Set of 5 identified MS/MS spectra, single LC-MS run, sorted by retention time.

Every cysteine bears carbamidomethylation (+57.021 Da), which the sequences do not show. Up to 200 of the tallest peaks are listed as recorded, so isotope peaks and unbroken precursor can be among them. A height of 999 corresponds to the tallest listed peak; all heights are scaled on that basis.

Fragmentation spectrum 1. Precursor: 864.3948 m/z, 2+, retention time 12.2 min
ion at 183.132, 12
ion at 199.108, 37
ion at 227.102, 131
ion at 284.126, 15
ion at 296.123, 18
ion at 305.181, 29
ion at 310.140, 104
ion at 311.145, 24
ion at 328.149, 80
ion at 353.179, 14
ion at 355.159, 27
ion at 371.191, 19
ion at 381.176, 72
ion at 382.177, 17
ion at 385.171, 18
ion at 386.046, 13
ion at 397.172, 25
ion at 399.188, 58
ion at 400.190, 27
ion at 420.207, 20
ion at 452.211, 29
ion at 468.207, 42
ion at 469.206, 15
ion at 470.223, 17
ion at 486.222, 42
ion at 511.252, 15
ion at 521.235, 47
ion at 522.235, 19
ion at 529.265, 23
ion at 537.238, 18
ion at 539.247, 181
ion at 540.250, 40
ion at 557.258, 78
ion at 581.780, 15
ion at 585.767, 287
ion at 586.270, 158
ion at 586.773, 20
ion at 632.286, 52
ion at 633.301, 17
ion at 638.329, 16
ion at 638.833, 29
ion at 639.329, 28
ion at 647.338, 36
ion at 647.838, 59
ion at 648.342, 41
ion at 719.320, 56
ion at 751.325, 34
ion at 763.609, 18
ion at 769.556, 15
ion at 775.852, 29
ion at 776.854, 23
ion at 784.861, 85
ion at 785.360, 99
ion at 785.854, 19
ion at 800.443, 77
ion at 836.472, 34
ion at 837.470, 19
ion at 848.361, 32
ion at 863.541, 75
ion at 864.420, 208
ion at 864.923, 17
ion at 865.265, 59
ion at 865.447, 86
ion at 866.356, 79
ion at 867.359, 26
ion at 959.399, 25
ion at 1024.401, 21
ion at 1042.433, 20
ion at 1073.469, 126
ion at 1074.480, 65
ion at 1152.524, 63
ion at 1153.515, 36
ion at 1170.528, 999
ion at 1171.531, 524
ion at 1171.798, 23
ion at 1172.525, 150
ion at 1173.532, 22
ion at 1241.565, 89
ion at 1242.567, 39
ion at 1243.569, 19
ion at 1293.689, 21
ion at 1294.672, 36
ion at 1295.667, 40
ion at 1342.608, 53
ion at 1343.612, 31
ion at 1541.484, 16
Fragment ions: 305.181 = y3 | 420.207 = y4 | 632.286 = y6 | 719.320 = y7 | 848.361 = y8 | 1073.469 = y10 | 537.238 = y10 2+ | 1170.528 = y11 | 585.767 = y11 2+ | 1241.565 = y12 | 1342.608 = y13 | 784.861 = y15 2+ | 385.171 = b4 | 486.222 = b5 | 557.258 = b6 | 959.399 = y9-NH3 | 1152.524 = y11-H2O | 775.852 = y15-H2O 2+ | 468.207 = b5-H2O | 539.247 = b6-H2O | 529.265 = a6 | 199.108 = int PE-CO | 227.102 = int PE | 310.140 = int PET-H2O | 328.149 = int PET | 355.159 = int PQE | 399.188 = int PETA | 452.211 = int PPQE | 311.145 = int PET-H2O isotope | 400.190 = int PETA isotope | 469.206 = b5-H2O isotope | 540.250 = b6-H2O isotope | 586.270 = y11 2+ isotope | 586.773 = y11 2+ 2nd isotope | 785.360 = y15 2+ isotope | 1074.480 = y10 isotope | 1171.531 = y11 isotope | 1172.525 = y11 2nd isotope | 1173.532 = y11 3rd isotope | 1242.567 = y12 isotope | 1243.569 = y12 2nd isotope | 1343.612 = y13 isotope
Peptide call: ASPETAPPQESPDDSAK at M+1, secure, 99%
Order not shown by the fragments: A1-S2, P3-E4, P8-Q9, P12-D13, S15-K17

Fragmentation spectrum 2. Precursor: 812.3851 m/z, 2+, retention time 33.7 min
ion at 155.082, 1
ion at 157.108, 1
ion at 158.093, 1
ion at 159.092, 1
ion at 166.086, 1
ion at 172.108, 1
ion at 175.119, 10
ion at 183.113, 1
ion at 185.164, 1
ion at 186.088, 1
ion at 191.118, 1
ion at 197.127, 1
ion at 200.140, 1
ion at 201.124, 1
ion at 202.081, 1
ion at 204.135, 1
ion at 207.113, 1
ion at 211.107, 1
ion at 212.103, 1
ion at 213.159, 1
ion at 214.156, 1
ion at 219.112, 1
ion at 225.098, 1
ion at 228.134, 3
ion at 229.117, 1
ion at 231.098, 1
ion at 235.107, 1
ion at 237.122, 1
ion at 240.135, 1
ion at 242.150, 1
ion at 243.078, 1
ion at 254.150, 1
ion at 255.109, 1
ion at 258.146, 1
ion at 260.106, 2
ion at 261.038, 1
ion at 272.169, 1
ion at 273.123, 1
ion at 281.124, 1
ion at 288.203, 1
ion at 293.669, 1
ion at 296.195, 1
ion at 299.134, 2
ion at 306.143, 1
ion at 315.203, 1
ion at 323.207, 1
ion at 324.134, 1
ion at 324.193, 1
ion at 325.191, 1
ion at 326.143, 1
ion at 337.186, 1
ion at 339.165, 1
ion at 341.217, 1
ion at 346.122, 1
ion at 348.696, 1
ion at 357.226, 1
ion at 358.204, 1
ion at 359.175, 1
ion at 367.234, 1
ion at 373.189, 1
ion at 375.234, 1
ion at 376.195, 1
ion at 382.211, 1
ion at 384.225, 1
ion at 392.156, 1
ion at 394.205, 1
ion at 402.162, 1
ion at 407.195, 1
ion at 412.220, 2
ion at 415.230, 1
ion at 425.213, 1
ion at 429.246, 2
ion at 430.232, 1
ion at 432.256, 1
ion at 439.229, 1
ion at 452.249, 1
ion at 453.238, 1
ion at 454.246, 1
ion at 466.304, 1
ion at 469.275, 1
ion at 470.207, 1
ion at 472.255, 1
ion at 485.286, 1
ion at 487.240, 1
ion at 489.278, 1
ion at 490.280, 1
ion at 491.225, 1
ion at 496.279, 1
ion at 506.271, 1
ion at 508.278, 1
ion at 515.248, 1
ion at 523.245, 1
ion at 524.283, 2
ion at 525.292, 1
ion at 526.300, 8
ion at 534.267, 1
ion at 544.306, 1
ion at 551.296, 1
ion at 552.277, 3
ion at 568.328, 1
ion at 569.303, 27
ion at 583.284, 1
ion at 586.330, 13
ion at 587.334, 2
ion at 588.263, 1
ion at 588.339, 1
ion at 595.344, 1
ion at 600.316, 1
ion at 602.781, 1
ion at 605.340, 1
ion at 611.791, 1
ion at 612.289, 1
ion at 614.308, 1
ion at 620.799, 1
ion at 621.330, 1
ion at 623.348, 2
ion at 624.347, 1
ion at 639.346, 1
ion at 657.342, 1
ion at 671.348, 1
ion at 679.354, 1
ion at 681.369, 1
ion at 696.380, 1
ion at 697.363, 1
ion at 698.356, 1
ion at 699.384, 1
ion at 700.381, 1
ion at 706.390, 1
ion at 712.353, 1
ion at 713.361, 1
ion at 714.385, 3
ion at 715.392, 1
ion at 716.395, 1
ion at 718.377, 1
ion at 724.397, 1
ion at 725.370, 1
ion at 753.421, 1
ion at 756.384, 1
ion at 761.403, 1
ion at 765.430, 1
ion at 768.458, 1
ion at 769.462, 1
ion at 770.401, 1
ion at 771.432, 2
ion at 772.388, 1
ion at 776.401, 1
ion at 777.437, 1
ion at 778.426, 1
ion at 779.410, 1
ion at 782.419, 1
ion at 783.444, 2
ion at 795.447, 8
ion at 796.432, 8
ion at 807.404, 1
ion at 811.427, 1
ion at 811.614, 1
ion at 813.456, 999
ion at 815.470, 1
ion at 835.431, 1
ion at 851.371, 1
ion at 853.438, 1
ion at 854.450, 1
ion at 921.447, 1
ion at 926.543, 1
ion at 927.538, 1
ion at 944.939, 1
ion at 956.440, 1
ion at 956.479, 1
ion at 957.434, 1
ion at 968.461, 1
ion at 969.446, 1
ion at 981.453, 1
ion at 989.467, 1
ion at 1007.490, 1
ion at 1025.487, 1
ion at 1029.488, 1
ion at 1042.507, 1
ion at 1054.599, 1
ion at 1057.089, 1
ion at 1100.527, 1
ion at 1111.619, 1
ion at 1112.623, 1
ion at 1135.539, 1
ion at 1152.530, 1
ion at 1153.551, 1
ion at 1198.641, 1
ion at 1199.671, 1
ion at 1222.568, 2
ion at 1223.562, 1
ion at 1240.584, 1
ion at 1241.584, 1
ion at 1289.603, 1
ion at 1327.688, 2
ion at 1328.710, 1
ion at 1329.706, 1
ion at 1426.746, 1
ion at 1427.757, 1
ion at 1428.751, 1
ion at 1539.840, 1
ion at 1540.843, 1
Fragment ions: 166.086 = y1 | 237.122 = y2 | 225.098 = b2 | 326.143 = b3 | 425.213 = b4 | 524.283 = b5 | 623.348 = b6 | 724.397 = b7 | 853.438 = b8 | 968.461 = b9 | 1025.487 = b10 | 1153.551 = b11 | 1240.584 = b12 | 620.799 = b12 2+ | 219.112 = y2-H2O | 506.271 = b5-H2O | 605.340 = b6-H2O | 706.390 = b7-H2O | 835.431 = b8-H2O | 1007.490 = b10-H2O | 1135.539 = b11-H2O | 1222.568 = b12-H2O | 611.791 = b12-H2O 2+ | 612.289 = b12-H2O 2+ isotope | 624.347 = b6 isotope | 1223.562 = b12-H2O isotope | 1241.584 = b12 isotope
Peptide call: SHTVVVTEDGQSFAF, probable, 90%
Order not shown by the fragments: S1-H2

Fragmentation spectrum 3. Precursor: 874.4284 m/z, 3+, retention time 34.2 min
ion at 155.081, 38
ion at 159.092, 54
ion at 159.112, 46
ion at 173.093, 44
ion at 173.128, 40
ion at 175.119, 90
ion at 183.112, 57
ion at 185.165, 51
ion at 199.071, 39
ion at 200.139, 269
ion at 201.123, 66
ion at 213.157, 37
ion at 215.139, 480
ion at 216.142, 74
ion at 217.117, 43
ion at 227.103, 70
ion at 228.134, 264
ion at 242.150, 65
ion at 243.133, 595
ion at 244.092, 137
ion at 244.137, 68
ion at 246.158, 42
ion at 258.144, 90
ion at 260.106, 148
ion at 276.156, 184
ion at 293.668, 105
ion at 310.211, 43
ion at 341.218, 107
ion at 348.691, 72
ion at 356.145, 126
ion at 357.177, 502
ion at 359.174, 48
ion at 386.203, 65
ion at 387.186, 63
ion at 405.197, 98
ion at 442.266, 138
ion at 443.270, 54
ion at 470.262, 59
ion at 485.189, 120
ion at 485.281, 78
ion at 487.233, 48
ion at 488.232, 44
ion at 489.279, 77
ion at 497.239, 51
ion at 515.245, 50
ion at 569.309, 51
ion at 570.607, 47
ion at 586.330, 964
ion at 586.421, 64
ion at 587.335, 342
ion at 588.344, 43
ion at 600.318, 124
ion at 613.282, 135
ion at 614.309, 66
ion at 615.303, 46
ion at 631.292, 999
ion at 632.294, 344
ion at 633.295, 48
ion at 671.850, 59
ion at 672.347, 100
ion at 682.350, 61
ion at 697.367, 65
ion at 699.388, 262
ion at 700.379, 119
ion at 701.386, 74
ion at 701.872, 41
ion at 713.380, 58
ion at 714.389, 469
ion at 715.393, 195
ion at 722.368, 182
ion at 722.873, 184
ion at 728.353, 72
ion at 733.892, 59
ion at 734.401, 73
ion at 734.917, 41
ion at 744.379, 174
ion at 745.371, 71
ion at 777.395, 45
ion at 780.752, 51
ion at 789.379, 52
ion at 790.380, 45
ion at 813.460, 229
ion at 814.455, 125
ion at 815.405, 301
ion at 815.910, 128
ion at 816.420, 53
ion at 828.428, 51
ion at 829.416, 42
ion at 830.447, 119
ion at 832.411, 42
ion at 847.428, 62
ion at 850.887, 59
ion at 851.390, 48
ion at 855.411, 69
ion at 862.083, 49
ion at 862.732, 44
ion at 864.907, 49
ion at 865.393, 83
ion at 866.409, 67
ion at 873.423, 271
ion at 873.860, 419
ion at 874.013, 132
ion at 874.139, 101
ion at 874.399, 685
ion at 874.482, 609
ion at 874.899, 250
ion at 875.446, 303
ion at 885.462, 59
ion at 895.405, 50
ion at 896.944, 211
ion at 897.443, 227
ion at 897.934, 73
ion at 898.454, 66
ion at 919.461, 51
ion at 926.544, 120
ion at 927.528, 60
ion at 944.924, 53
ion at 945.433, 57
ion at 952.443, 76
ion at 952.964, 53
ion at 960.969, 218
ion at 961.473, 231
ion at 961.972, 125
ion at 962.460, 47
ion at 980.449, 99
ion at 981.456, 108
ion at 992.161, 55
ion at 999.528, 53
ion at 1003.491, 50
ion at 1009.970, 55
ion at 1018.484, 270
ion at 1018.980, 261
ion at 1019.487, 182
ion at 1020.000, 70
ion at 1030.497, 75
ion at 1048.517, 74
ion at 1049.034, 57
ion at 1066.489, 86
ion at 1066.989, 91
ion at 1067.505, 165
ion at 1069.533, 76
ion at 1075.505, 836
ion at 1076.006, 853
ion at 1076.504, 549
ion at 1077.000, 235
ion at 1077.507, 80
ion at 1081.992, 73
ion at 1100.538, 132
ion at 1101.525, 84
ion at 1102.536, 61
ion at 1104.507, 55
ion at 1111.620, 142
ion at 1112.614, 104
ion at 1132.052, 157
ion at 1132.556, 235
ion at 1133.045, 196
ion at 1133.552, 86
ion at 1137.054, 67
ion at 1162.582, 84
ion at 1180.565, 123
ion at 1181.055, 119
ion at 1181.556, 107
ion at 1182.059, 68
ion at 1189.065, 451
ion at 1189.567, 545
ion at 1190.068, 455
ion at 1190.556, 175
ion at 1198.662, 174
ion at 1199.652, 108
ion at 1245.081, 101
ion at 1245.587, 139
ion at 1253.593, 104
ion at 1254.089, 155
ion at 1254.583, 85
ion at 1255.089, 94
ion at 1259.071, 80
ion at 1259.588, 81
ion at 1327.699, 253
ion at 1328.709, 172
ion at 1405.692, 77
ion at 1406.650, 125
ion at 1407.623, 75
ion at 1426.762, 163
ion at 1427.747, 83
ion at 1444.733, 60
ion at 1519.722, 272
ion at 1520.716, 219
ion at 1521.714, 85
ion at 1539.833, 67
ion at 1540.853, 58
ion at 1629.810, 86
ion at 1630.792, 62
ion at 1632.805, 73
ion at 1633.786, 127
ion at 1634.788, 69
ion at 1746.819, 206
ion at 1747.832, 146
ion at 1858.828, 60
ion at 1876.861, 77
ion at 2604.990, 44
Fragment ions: 276.156 = y2 | 405.197 = y3 | 631.292 = y5 | 744.379 = y6 | 615.303 = y10 2+ | 671.850 = y11 2+ | 722.368 = y12 2+ | 1629.810 = y13 | 815.405 = y13 2+ | 896.944 = y14 2+ | 960.969 = y15 2+ | 1018.484 = y16 2+ | 1075.505 = y17 2+ | 1132.052 = y18 2+ | 1189.065 = y19 2+ | 1253.593 = y20 2+ | 243.133 = b2 | 357.177 = b3 | 470.262 = b4 | 258.144 = y2-H2O | 387.186 = y3-H2O | 613.282 = y5-H2O | 855.411 = y7-H2O | 1009.970 = y16-NH3 2+ | 1066.489 = y17-H2O 2+ | 1180.565 = y19-NH3 2+ | 1245.081 = y20-NH3 2+ | 215.139 = a2 | 442.266 = a4 | 200.139 = int NI-CO | 227.103 = int PE | 228.134 = int NI | 244.092 = int EN | 356.145 = int PEE | 485.189 = int PEEE | 159.092 = W immonium | 216.142 = a2 isotope | 244.137 = b2 isotope | 443.270 = a4 isotope | 632.294 = y5 isotope | 633.295 = y5 2nd isotope | 672.347 = y11 2+ isotope | 722.873 = y12 2+ isotope | 815.910 = y13 2+ isotope | 897.443 = y14 2+ isotope | 961.473 = y15 2+ isotope | 961.972 = y15 2+ 2nd isotope | 1018.980 = y16 2+ isotope | 1019.487 = y16 2+ 2nd isotope | 1066.989 = y17-H2O 2+ isotope | 1076.006 = y17 2+ isotope | 1076.504 = y17 2+ 2nd isotope | 1077.000 = y17 2+ 3rd isotope | 1132.556 = y18 2+ isotope | 1189.567 = y19 2+ isotope | 1190.068 = y19 2+ 2nd isotope | 1245.587 = y20-NH3 2+ isotope | 1254.089 = y20 2+ isotope | 1254.583 = y20 2+ 2nd isotope | 1255.089 = y20 2+ 3rd isotope
Peptide call: IENINDQYWTLRAEEIPEEEK at M+2, secure, 99%
Order not shown by the fragments: R12-E15, P17-E18, E20-K21

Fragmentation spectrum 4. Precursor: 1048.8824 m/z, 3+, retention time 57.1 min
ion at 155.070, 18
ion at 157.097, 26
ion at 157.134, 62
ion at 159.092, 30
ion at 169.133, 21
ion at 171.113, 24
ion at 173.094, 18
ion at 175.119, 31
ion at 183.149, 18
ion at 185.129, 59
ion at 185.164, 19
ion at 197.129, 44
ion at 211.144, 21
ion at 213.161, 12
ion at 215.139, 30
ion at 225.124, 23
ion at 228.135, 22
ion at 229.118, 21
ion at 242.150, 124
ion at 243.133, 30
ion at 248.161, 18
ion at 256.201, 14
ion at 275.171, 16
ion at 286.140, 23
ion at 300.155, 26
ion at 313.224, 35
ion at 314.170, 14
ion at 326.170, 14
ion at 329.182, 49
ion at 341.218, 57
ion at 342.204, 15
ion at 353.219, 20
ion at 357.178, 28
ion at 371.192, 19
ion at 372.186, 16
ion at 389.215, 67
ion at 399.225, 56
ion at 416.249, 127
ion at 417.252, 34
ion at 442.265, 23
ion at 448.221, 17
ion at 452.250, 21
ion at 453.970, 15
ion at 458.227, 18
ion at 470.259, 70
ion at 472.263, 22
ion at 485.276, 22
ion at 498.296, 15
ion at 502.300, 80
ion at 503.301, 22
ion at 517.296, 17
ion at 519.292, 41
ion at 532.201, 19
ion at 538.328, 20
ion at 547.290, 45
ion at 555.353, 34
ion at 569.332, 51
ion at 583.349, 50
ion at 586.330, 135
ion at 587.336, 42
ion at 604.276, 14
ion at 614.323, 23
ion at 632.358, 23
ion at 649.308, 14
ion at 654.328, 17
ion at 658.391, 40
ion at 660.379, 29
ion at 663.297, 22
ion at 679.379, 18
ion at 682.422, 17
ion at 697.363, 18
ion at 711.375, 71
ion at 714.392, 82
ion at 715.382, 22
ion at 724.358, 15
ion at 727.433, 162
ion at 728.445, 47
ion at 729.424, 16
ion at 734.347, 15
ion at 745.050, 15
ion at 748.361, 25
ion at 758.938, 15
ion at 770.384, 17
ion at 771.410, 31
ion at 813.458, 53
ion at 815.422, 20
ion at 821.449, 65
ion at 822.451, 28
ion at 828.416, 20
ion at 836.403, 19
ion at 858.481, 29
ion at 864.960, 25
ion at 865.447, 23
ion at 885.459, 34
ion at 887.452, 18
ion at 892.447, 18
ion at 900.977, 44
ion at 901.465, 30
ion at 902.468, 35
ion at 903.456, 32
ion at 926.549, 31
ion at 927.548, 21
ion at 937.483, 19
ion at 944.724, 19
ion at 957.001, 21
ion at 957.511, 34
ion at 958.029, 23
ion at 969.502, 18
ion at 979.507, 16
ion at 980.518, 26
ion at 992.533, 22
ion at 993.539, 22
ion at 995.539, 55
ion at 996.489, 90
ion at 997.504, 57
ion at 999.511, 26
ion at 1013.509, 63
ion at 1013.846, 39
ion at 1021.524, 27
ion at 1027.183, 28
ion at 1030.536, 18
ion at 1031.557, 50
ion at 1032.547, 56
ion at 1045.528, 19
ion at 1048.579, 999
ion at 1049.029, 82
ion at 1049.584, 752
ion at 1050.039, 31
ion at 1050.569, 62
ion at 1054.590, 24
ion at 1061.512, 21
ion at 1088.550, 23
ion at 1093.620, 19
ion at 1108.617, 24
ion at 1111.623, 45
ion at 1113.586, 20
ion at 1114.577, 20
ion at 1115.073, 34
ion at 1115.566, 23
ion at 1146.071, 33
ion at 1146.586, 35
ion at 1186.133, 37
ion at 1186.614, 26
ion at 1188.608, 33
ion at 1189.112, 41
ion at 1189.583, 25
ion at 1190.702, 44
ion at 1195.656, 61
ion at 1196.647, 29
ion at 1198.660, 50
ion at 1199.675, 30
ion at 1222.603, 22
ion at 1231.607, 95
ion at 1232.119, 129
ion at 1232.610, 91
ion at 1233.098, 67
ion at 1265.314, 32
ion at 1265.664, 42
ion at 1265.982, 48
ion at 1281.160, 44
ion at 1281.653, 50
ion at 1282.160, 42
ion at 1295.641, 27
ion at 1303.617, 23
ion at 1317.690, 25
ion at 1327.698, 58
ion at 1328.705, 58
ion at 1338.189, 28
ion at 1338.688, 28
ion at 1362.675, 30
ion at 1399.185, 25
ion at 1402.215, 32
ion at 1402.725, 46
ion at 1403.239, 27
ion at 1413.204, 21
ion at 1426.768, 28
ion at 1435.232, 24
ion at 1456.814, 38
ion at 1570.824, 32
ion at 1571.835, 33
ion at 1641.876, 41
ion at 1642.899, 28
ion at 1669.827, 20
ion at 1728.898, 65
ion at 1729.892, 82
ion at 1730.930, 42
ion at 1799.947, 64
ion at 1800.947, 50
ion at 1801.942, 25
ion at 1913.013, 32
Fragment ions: 248.161 = y2 | 416.249 = y4 | 517.296 = y5 | 727.433 = y7 | 858.481 = y8 | 995.539 = y9 | 1108.617 = y10 | 1195.656 = y11 | 1570.824 = y14 | 1641.876 = y15 | 821.449 = y15 2+ | 1728.898 = y16 | 864.960 = y16 2+ | 1799.947 = y17 | 1913.013 = y18 | 957.001 = y18 2+ | 992.533 = y19 2+ | 1114.577 = y21 2+ | 1281.160 = y24 2+ | 1402.215 = y26 2+ | 185.129 = b2 | 242.150 = b3 | 341.218 = b4 | 470.259 = b5 | 583.349 = b6 | 682.422 = b7 | 1031.557 = b10 | 1231.607 = b12 | 1413.204 = b27 2+ | 399.225 = y4-NH3 | 1222.603 = y23-H2O 2+ | 452.250 = b5-H2O | 157.134 = a2 | 313.224 = a4 | 442.265 = a5 | 555.353 = a6 | 286.140 = int GVE | 314.170 = int EAL | 342.204 = int VEL | 371.192 = int TPAT | 417.252 = y4 isotope | 957.511 = y18 2+ isotope | 1115.073 = y21 2+ isotope | 1115.566 = y21 2+ 2nd isotope | 1232.610 = b12 isotope | 1281.653 = y24 2+ isotope | 1282.160 = y24 2+ 2nd isotope | 1402.725 = y26 2+ isotope | 1403.239 = y26 2+ 2nd isotope | 1571.835 = y14 isotope | 1729.892 = y16 isotope | 1800.947 = y17 isotope | 1801.942 = y17 2nd isotope
Peptide call: AIGVELVSFDEALASADFISLHMPLTPATK at M+1, secure, 98%
Order not shown by the fragments: A1-I2, S8-F9, D17-I19, P24-L25, T29-K30

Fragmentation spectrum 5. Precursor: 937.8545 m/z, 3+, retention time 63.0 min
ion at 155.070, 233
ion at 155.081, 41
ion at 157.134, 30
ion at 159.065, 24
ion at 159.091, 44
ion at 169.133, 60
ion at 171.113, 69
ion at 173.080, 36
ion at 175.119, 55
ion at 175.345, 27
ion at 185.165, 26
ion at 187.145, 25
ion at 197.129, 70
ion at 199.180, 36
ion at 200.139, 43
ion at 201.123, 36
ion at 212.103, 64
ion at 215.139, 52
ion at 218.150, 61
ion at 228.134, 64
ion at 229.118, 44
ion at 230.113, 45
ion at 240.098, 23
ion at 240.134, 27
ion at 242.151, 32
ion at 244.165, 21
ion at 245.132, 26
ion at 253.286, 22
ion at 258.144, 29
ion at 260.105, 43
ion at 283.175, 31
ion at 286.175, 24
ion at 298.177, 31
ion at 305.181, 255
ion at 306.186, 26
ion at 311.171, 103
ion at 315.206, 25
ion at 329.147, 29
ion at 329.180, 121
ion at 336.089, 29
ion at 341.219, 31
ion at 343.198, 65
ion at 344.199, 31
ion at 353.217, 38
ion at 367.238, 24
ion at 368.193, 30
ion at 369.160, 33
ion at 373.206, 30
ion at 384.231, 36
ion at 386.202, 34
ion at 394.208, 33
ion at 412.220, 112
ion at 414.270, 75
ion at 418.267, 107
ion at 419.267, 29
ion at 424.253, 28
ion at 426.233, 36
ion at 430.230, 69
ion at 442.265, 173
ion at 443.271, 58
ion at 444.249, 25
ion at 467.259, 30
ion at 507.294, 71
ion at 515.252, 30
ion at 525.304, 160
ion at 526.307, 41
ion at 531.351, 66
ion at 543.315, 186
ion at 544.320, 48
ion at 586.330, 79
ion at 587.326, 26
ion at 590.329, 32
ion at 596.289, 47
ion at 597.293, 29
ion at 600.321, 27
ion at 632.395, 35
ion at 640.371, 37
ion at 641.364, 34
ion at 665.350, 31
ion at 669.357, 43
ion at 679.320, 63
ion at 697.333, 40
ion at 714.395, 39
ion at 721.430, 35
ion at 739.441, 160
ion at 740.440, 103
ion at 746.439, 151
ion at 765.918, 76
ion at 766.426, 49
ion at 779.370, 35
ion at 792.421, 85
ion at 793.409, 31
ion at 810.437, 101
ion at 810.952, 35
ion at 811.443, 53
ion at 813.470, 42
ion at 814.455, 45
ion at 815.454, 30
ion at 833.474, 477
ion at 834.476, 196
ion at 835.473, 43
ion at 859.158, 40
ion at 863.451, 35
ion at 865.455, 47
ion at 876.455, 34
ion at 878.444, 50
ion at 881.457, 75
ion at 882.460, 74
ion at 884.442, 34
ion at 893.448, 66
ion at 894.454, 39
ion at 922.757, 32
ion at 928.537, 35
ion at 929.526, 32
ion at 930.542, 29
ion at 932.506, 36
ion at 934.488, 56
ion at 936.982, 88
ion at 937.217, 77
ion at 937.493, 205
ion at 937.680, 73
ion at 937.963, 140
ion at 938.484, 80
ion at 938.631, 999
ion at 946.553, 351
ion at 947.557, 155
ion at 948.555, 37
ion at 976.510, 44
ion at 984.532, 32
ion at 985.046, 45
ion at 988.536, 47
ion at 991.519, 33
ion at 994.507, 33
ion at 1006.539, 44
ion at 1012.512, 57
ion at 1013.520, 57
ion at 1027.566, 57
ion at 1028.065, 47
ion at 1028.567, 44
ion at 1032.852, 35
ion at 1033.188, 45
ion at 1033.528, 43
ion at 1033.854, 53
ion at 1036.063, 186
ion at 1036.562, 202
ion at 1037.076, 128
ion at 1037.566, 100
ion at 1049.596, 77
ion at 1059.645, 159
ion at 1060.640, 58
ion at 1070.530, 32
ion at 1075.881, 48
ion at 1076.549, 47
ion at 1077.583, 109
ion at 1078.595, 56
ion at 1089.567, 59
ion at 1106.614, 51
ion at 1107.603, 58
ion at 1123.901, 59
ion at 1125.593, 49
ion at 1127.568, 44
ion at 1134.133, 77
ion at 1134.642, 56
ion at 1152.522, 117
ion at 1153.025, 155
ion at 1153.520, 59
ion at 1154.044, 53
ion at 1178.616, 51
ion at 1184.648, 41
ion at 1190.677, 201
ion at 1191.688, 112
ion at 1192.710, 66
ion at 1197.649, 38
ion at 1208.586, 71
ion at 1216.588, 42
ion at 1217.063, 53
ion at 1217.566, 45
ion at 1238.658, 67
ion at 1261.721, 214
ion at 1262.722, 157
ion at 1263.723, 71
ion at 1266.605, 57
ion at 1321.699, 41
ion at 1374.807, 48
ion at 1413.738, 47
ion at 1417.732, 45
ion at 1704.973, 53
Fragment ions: 218.150 = y2 | 305.181 = y3 | 418.267 = y4 | 531.351 = y5 | 632.395 = y6 | 746.439 = y7 | 833.474 = y8 | 946.553 = y9 | 1059.645 = y10 | 1190.677 = y11 | 1261.721 = y12 | 1374.807 = y13 | 1036.063 = y21 2+ | 1134.133 = y23 2+ | 1184.648 = y24 2+ | 171.113 = b2 | 258.144 = b3 | 329.180 = b4 | 442.265 = b5 | 543.315 = b6 | 640.371 = b7 | 739.441 = b8 | 1049.596 = b12 | 1106.614 = b13 | 200.139 = y2-H2O | 201.123 = y2-NH3 | 928.537 = y9-H2O | 929.526 = y9-NH3 | 587.326 = y11-NH3 2+ | 1027.566 = y21-NH3 2+ | 1125.593 = y23-NH3 2+ | 240.134 = b3-H2O | 311.171 = b4-H2O | 424.253 = b5-H2O | 525.304 = b6-H2O | 721.430 = b8-H2O | 932.506 = b11-H2O | 1417.732 = b16-H2O | 414.270 = a5 | 155.081 = int PG | 169.133 = int PV-CO | 187.145 = int IT-CO | 197.129 = int PV | 212.103 = int PGG | 215.139 = int IT | 230.113 = int ASA | 245.132 = int ML | 286.175 = int AIT | 298.177 = int TPV | 343.198 = int ASAI | 368.193 = int PGGVG | 373.206 = int SAIT | 507.294 = int PVPGGV | 306.186 = y3 isotope | 344.199 = int ASAI isotope | 419.267 = y4 isotope | 443.271 = b5 isotope | 526.307 = b6-H2O isotope | 544.320 = b6 isotope | 740.440 = b8 isotope | 834.476 = y8 isotope | 835.473 = y8 2nd isotope | 947.557 = y9 isotope | 948.555 = y9 2nd isotope | 1028.065 = y21-NH3 2+ isotope | 1028.567 = y21-NH3 2+ 2nd isotope | 1036.562 = y21 2+ isotope | 1060.640 = y10 isotope | 1134.642 = y23 2+ isotope | 1191.688 = y11 isotope | 1262.722 = y12 isotope | 1263.723 = y12 2nd isotope
Peptide call: VASAITPVPGGVGPMTIAMLLSNTLLSAK at M+2, secure, 99%
Order not shown by the fragments: V1-A2, P9-V12, P14-T16, A28-K29

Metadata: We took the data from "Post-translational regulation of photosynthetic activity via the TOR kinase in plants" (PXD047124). Sample from Nicotiana benthamiana. Conditions of this sample: material: leaf; treatment: vehicle (DMSO). Proteins were proteolysed with trypsin. For these measurements the instrument was Q Exactive and fragmentation was done by HCD.